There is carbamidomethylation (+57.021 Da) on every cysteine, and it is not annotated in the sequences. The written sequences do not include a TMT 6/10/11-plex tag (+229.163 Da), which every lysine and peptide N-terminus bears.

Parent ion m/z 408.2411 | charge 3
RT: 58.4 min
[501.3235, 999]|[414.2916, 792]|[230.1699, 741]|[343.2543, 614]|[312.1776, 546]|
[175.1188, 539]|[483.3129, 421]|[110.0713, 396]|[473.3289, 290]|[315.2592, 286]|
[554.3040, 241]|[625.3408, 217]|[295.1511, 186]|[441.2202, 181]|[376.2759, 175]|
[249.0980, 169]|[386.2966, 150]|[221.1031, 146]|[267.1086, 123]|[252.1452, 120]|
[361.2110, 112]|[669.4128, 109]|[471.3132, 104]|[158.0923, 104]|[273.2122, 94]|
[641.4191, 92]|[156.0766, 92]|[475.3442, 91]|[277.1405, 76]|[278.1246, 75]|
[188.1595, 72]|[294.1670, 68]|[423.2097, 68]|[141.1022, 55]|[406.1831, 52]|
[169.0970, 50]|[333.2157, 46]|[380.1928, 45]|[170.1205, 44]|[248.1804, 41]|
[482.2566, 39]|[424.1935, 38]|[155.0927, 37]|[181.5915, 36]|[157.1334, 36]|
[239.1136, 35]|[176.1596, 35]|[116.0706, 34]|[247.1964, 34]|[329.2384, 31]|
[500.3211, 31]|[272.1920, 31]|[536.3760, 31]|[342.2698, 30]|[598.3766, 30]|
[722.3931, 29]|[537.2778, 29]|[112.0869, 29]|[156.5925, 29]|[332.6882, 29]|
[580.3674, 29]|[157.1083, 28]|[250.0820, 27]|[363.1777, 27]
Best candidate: LASPALEHR
Confidence in the match: very high
Not ruled out: -
PTMs: only the fixed ones | Calculated mass: 1221.7033 Da | Error: -1.5 ppm | Share of listed intensity explained: 81% | Bond coverage: 8 of 8 | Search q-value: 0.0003
Fragment annotation: 501.3235: b3, 414.2916: b2, 230.1699: intact tag, 343.2543: b1, 312.1776: y2, 175.1188: y1, 483.3129: b3-H2O, 110.0713: immonium H, 473.3289: a3, 315.2592: a1, 554.3040: y4, 625.3408: y5, 295.1511: y2-NH3, 441.2202: y3, 249.0980: internal EH-H2O, 386.2966: a2, 267.1086: internal EH, 669.4128: b5, 158.0923: y1-NH3, 641.4191: a5, 294.1670: y2-H2O, 423.2097: y3-H2O, 141.1022: internal PA-CO, 169.0970: internal PA, 380.1928: internal LEH, 424.1935: y3-NH3, 239.1136: internal EH-CO, 598.3766: b4, 722.3931: y6, 537.2778: y4-NH3, 112.0869: immonium R-NH3, 156.5925: y2++, 580.3674: b4-H2O, 157.1083: y1-H2O

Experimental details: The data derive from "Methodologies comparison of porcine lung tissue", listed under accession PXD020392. The analysed material came from Sus scrofa domesticus. The study compares lung proteomes of control pigs and pigs that breathed hydrogen sulfide, using this as a test case for MS2, SPS-MS3 and real-time-search MS3 acquisition of TMT-labelled peptides. All conditions are pooled in one TMT 11-plex, so each run holds a mix of control and H2S samples and differs only in acquisition method. Conditions of this sample: material: lung tissue; tmt mix: control and hydrogen sulfide inhalation lung samples; fraction: fraction 4. The proteins had been digested by trypsin. The measurements used Orbitrap Fusion Lumos as the mass spectrometer and HCD for fragmentation.